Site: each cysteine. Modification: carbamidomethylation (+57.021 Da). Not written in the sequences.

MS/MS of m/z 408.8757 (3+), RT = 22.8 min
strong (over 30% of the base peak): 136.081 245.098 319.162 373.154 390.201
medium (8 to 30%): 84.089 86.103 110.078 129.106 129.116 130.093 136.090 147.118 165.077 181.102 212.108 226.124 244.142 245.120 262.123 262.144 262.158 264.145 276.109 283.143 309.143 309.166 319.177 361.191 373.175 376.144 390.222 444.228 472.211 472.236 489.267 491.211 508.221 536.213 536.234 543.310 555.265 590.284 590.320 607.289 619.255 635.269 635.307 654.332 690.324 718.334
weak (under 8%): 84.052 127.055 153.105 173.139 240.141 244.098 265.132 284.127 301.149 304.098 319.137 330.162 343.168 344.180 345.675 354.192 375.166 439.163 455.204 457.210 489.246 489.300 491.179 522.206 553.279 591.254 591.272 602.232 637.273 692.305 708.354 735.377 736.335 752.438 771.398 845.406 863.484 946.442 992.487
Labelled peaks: {"262.144": "y2", "319.162": "y3", "390.201": "y4", "489.267": "y5", "590.320": "y6", "736.335": "b6", "301.149": "y3-H2O", "373.175": "y4-NH3", "472.236": "y5-NH3", "735.377": "y7-H2O", "455.204": "b4-NH3", "718.334": "b6-H2O", "946.442": "b9-NH3", "373.154": "int(PM(+15.99)Q)"}
Top candidate: VPM(+15.99)QYTVAGDK (confidence 99%)
Theoretical neutral mass: 1223.5856 Da
Precursor error: +16.0 ppm
Explained intensity: 29%
Bonds covered: 5 of 10
Source protein: Polyisoprenoid-binding protein (F7218_01010, A0A0L0QDQ7)
Protein positions: 127-137
Taxon: Helicobacter pylori

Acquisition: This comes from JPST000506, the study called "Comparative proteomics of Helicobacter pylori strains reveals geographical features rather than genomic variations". Sample conditions: organism: Helicobacter pylori. The protein sample was treated with trypsin for digestion.